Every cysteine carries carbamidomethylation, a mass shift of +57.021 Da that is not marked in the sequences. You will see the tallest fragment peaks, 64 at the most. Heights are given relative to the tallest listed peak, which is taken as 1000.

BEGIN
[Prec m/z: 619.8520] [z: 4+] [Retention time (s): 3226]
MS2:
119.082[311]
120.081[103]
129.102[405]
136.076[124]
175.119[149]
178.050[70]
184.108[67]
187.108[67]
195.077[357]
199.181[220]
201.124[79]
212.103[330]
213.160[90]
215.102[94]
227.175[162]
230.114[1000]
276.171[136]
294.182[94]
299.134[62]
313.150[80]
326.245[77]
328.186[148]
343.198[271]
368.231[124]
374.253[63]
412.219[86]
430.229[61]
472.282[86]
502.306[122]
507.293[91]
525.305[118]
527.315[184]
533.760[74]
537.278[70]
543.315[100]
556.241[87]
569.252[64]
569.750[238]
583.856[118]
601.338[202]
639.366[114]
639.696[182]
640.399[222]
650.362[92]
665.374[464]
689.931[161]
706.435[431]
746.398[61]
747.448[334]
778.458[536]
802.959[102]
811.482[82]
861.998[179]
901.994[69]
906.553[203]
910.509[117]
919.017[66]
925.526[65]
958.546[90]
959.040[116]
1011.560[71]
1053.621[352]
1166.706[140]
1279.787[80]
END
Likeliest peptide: TQILSPNTQDVLIFKLYQRAK
Certainty: 98%
Modified residues: none
Chemical formula: C113H186N30O32
Error: -2.4 ppm
Share of listed intensity explained: 71%
From protein: N-acetylgalactosamine kinase (GALK2, Q01415)
Residues: 313-333
Residues the ladder does not order: T1-Q2, L4-S5, R19-K21
Annotated peaks: [(374.25, "y3 +RAK"), (502.31, "y4 +Q"), (665.37, "y5 +Y"), (778.46, "y6 +L"), (906.55, "y7 +K"), (1053.62, "y8 +F"), (527.32, "y8^2"), (1166.71, "y9 +I"), (583.86, "y9^2"), (1279.79, "y10 +L"), (640.40, "y10^2"), (689.93, "y11^2 +V"), (747.45, "y12^2 +D"), (811.48, "y13^2 +Q"), (862.00, "y14^2 +T"), (919.02, "y15^2 +N"), (230.11, "b2 +TQ"), (343.20, "b3 +I"), (543.32, "b5 +LS"), (129.10, "y1-H2O"), (201.12, "y2-NH3"), (802.96, "y13-NH3^2"), (910.51, "y15-NH3^2"), (958.55, "y16-H2O^2"), (959.04, "y16-NH3^2"), (212.10, "b2-H2O"), (525.31, "b5-H2O"), (187.11, "internal DV-CO"), (199.18, "internal IL-CO"), (213.16, "internal VL"), (215.10, "internal DV"), (227.18, "internal IL"), (276.17, "internal FK"), (299.13, "internal SPN"), (313.15, "internal PNT"), (326.25, "internal VLI"), (328.19, "internal DVL"), (412.22, "internal LSPN"), (556.24, "internal PNTQD"), (120.08, "imm(F)"), (136.08, "imm(Y)")]

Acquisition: The sample material stems from Homo sapiens. The protein sample was treated with trypsin for digestion. Fragmentation technique: HCD.